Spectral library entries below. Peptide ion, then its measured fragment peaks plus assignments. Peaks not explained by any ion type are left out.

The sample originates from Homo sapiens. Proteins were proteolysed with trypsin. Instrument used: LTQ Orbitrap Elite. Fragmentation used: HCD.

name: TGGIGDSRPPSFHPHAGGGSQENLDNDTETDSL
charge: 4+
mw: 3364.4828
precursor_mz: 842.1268
mzs: [101.071, 102.055, 131.083, 132.102, 159.076, 175.073, 199.072, 201.125, 203.067, 216.098, 217.083, 219.134, 230.080, 231.099, 301.188, 304.117, 329.184, 417.201, 435.213, 744.370, 748.687, 772.373, 807.898, 893.421, 901.078, 927.946, 928.446, 936.946, 1000.966, 1013.104, 1065.497, 1069.827, 1114.015, 1122.515, 1179.050, 1236.571, 1237.070, 1293.592, 1309.624]
intensities: [144, 233, 127, 626, 283, 156, 117, 183, 246, 525, 276, 999, 175, 156, 389, 160, 143, 121, 130, 154, 152, 141, 149, 123, 164, 178, 235, 244, 539, 284, 446, 134, 146, 679, 255, 139, 365, 139, 385]
annotation: ["imm. Q", "imm. E", "a2", "y1", "b2", "DS-CO internal", "DT-H2O internal", "y2-H2O", "DS internal", "b3", "DT internal", "y2", "DN internal", "TE internal", "a4", "TDS internal", "b4", "y4-H2O", "y4", "b8", "b23+++", "b15++", "b16++", "b19++", "b27+++", "b20-H2O++", "b20-H2O++ M+1", "b20++", "b21++", "y29+++", "b22++", "y31+++", "b23-NH3++", "b23++", "b24++", "b25++", "b25++ M+1", "b26++", "b13"]
ID confidence: secure, 99%